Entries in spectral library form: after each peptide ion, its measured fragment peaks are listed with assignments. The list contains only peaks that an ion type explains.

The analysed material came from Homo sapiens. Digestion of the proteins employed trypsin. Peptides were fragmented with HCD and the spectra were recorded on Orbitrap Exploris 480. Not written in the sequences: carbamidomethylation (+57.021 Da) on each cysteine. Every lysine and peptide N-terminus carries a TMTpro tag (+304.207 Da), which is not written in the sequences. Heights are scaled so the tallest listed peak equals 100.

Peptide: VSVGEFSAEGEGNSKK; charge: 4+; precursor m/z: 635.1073
(120.081, 100) <F immonium>
(159.076, 8) <int(SA)>
(173.092, 5) <int(AE-28)>
(187.071, 17) <int(GE)>
(201.087, 5) <int(AE)>
(217.097, 11) <int(FS-18)>
(235.107, 4) <int(FS)>
(305.215, 24) <whole tag>
(404.282, 20) <b1>
(442.314, 4) <y2^2+>
(451.320, 52) <y1>
(473.306, 5) <b2-18>
(485.832, 6) <y3^2+>
(491.315, 18) <b2>
(542.852, 5) <y4^2+>
(571.363, 20) <y5^2+>
(590.383, 19) <b3>
(647.405, 24) <b4>
(664.395, 20) <y7^2+>
(728.917, 7) <y8^2+>
(748.454, 7) <a5>
(776.448, 55) <b5>
(923.518, 6) <b6>
(992.544, 4) <b7-18>
Est. probability: 0.99

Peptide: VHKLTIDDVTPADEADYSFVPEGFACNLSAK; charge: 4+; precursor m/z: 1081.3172
(120.081, 53) <F immonium>
(136.076, 42) <Y immonium>
(199.108, 12) <int(TP)>
(227.103, 17) <int(PE)>
(284.124, 49) <int(PAD)>
(305.214, 14) <whole tag>
(316.114, 10) <int(ADE)>
(385.171, 10) <int(TPAD)>
(404.283, 17) <b1>
(413.166, 25) <int(PADE)>
(431.193, 8) <int(PEGF)>
(451.320, 53) <y1>
(484.202, 11) <int(PADEA)>
(487.325, 13) <b3^2+>
(510.976, 21) <b8^3+>
(522.357, 37) <y2>
(541.341, 9) <b2>
(543.868, 13) <b4^2+>
(543.999, 11) <b9^3+>
(577.681, 14) <b10^3+>
(594.392, 14) <b5^2+>
(599.230, 47) <int(PADEAD)>
(609.389, 80) <y3>
(650.933, 13) <b6^2+>
(672.053, 12) <b13^3+>
(708.447, 30) <b7^2+>
(722.473, 22) <y4>
(749.387, 20) <y11^2+>
(765.960, 78) <b8^2+>
(777.089, 13) <b16^3+>
(815.494, 61) <b9^2+>
(836.515, 20) <y5>
(857.013, 58) <b10-18^2+>
(866.018, 100) <b10^2+>
(950.063, 12) <b12^2+>
(996.547, 18) <y6>
(1007.578, 20) <b13^2+>
(1067.584, 17) <y7>
(1072.098, 17) <b14^2+>
(1107.618, 9) <b15^2+>
(1165.130, 27) <b16^2+>
(1281.172, 11) <b18-18^2+>
(1497.769, 44) <y11>
Est. probability: 0.99

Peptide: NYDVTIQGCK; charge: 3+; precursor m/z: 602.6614
(136.076, 19) <Y immonium>
(158.092, 3) <int(QG-28)>
(183.113, 5) <int(VT-18)>
(186.087, 7) <int(QG)>
(187.144, 15) <int(TI-28)>
(201.123, 2) <int(VT)>
(215.139, 4) <int(TI)>
(242.150, 5) <int(IQ)>
(279.097, 3) <int(YD)>
(305.214, 26) <whole tag>
(306.179, 6) <y2^2+>
(419.257, 25) <b1>
(451.320, 46) <y1>
(554.325, 4) <a2>
(582.321, 21) <b2>
(611.350, 13) <y2>
(668.372, 37) <y3>
(697.347, 100) <b3>
(768.421, 6) <a4>
(778.418, 4) <y4-18>
(796.419, 34) <b4>
(869.467, 4) <a5>
(879.453, 34) <b5-18>
(897.463, 26) <b5>
Est. probability: 0.99

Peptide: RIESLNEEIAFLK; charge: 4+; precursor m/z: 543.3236
(120.081, 79) <F immonium>
(191.118, 5) <int(AF-28)>
(219.113, 3) <int(AF)>
(244.093, 2) <int(NE)>
(282.706, 2) <y2^2+>
(305.214, 7) <whole tag>
(352.224, 2) <b3^2+>
(395.741, 3) <b4^2+>
(451.320, 68) <y1>
(452.284, 3) <b5^2+>
(509.304, 15) <b6^2+>
(564.404, 29) <y2>
(573.825, 39) <b7^2+>
(629.342, 2) <b8-18^2+>
(629.839, 3) <b8-17^2+>
(638.347, 100) <b8^2+>
(694.889, 21) <b9^2+>
(711.472, 11) <y3>
(730.407, 11) <b10^2+>
(773.447, 2) <b4-17>
(782.509, 4) <y4>
(1017.604, 2) <b6>
(1146.647, 3) <b7>
(1247.692, 3) <a8>
(1275.687, 11) <b8>
Est. probability: 0.98